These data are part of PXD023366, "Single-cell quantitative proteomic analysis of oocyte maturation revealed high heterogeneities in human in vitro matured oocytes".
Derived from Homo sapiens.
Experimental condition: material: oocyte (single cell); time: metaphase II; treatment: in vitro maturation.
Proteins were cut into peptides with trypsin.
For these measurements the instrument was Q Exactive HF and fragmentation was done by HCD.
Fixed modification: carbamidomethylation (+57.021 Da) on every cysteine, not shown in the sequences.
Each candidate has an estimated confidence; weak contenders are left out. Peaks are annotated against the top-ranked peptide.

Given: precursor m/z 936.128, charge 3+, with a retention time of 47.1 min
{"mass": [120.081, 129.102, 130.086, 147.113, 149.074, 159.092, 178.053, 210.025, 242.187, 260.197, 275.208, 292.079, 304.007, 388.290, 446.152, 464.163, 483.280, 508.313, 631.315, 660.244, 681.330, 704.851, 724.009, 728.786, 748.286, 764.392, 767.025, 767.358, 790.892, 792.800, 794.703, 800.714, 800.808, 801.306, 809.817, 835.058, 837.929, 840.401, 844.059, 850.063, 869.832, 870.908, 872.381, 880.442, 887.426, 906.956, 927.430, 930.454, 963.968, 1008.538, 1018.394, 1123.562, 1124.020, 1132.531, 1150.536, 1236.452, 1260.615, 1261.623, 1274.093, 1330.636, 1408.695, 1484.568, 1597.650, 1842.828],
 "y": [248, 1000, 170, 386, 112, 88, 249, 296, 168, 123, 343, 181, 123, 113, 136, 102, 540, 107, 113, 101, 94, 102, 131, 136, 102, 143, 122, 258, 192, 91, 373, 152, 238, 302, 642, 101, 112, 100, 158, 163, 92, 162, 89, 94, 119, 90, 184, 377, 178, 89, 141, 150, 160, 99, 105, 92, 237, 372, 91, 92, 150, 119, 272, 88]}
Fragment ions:
ion	m/z
immonium F	120.081
y1-H2O	129.102
y1-NH3	130.086
y1	147.113
y2-H2O	242.187
y2	260.197
internal MCTA	464.163
b8^2+	483.280
y4	508.313
b13^2+	764.392
b14^2+	837.929
y7	880.442
parent-NH3^3+	930.454
b16^2+	963.968
y9	1132.531
b21^2+	1274.093
b22^2+	1330.636
Match: RLVRPEVDVMCTAFHDNEETFLK - probable, 90%
Calculated mass: 2805.3578 Da | Intensity explained: 33% | Cleavages seen: 7 of 22 | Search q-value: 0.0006 | From protein: Albumin (ALB, P02768) | Location: 138-160 | Species: Homo sapiens | Neutral mass: 2805.362 Da | Cleavage: one end was not made by the enzyme | Residues the ladder does not order: R1-D8, V9-A13, H15-D16, N17-E19, T20-F21